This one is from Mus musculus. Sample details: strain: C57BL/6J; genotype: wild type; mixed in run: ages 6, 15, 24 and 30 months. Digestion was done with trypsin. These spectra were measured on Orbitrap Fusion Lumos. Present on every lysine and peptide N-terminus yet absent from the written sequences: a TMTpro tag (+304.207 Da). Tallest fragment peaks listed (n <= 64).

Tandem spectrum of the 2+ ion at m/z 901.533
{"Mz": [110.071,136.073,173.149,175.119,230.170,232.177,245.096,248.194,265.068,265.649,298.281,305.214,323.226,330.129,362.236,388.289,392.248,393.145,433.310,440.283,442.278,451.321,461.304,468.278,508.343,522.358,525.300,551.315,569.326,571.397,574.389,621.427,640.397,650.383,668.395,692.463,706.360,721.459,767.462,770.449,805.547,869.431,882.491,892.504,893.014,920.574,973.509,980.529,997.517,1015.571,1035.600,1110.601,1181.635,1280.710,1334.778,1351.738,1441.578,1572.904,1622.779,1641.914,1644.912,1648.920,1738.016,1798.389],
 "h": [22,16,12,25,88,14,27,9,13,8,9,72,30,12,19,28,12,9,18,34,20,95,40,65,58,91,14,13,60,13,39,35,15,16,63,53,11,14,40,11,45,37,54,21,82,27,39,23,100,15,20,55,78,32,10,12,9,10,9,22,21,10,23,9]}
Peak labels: y1 +K = 451.32 | y2 +A = 522.36 | y3 +V = 621.43 | y4 +A = 692.46 | y5 +I = 805.55 | y6 +D = 920.57 | y7 +D = 1035.60 | y10 +TVV = 1334.78 | b1 +Y = 468.28 | b2 +T = 569.33 | b3 +V = 668.40 | b4 +V = 767.46 | b5 +D = 882.49 | b6 +D = 997.52 | b7 +I = 1110.60 | b8 +A = 1181.64 | b9 +V = 1280.71 | b10 +A = 1351.74 | y1-H2O = 433.31 | b2-H2O = 551.32 | b3-H2O = 650.38 | a1 = 440.28 | a3 = 640.40 | prec-NH3++ = 893.01 | int(VDD) = 330.13 | tag ion = 305.21
First choice: YTVVDDIAVAK [0.99]
Modified residues: only the fixed ones; Molecular formula: C70[13C]14H138N14[15N]4O24; Calculated mass: 1801.0482 Da; Share of listed intensity explained: 60%; Bonds covered: 10 of 10; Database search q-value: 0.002; Source protein: Alcohol dehydrogenase 1 (Adh1, P00329); Location: 150-160; Observed mass: 1801.051 Da; Order taken from the database: none